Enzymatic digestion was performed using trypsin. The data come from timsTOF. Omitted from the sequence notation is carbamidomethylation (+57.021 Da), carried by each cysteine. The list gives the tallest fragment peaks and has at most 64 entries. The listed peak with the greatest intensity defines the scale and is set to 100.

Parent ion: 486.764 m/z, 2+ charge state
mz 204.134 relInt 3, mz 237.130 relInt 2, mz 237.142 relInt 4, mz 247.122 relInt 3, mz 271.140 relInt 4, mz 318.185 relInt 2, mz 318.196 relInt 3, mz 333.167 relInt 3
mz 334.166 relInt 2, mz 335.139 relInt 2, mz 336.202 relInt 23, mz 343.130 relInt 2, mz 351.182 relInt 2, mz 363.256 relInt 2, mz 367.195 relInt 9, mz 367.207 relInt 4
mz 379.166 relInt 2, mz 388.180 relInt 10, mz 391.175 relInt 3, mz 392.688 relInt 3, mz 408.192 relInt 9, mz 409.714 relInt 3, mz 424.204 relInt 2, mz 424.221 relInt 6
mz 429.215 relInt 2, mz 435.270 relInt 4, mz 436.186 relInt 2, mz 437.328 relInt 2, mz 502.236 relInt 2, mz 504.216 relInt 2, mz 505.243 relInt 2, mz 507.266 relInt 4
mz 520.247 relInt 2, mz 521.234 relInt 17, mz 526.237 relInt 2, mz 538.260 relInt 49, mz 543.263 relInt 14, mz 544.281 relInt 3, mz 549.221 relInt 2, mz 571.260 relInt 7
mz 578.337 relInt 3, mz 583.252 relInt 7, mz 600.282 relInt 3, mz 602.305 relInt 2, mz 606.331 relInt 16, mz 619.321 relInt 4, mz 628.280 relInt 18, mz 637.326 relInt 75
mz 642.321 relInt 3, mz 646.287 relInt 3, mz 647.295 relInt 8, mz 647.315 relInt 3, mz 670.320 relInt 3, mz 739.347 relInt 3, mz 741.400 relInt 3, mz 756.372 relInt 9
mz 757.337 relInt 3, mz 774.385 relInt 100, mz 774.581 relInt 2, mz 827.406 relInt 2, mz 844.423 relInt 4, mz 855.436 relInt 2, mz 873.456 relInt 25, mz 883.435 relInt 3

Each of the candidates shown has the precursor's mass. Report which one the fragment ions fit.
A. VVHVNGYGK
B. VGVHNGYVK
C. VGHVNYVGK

A, which is VVHVNGYGK. Totals of matched b and y ions: 10 for A, 2 for B and 4 for C.

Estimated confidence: secure, 99%
Assignments: 774.385 is y7, 637.326 is y6, 538.260 is y5, 873.456 is y8, 336.202 is b3, 521.234 is y5-NH3, 606.331 is b6, 367.195 is y3, 424.221 is y4, 435.270 is b4, 271.140 is internal VNG, 204.134 is y2, 578.337 is a6, 318.196 is b3-H2O